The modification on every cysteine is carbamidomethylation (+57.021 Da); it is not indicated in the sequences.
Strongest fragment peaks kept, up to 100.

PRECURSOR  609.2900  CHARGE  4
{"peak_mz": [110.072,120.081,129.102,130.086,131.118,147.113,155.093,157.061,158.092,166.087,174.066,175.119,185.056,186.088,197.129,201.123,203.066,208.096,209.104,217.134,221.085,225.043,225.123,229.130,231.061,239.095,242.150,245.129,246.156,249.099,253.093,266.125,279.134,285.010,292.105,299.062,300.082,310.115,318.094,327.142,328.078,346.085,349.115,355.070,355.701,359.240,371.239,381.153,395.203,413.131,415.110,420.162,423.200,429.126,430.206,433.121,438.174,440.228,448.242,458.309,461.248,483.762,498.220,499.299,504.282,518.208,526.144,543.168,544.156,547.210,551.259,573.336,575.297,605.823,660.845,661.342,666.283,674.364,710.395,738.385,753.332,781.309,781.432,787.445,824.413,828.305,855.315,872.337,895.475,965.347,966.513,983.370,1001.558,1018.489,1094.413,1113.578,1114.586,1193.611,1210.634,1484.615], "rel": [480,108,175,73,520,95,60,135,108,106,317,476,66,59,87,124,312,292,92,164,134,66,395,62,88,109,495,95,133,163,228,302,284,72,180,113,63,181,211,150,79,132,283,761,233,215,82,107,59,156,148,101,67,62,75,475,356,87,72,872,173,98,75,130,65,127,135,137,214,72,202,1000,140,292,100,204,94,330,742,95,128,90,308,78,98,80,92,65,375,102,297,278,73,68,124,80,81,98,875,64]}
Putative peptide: IQSDDDIGDHQPFANAHDVLAR
Chance of being right: 0.99
Could also be: none
Modifications: none | Intensity explained: 57% | Backbone bonds with an ion: 13 of 21 | From protein: Transmembrane protein 9B (TMEM9B, Q9NQ34) | Protein positions: 140-161 | Organism: Homo sapiens | Observed mass: 2433.131 Da
Assignments: H immonium at 110.072; F immonium at 120.081; y(1)-NH3+ at 158.092; y(1)+ at 175.119; SD-H2O internal at 185.056; AN internal at 186.088; SD internal at 203.066; AH internal at 209.104; PF-CO internal at 217.134; b(2)-NH3+ at 225.123; y(2)-NH3+ at 229.130; DD internal at 231.061; b(2)+ at 242.150; PF internal at 245.129; y(2)+ at 246.156; DH internal at 253.093; HQ internal at 266.125; SDD-H2O internal at 300.082; GDH internal at 310.115; SDD internal at 318.094; y(6)++ at 355.701; y(3)+ at 359.240; DHQ internal at 381.153; IGDH internal at 423.200; PFAN internal at 430.206; SDDD internal at 433.121; GDHQ internal at 438.174; y(8)++ at 448.242; y(4)+ at 458.309; y(9)++ at 483.762; y(5)+ at 573.336; y(11)++ at 605.823; y(12)-H2O++ at 660.845; y(12)-NH3++ at 661.342; y(6)+ at 710.395; y(13)++ at 738.385; y(7)+ at 781.432; y(8)+ at 895.475; y(9)+ at 966.513; y(10)+ at 1113.578; y(10)+ iso1 at 1114.586; y(11)-NH3+ at 1193.611; y(11)+ at 1210.634

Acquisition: Source species: Homo sapiens. Precursor fragmentation: HCD.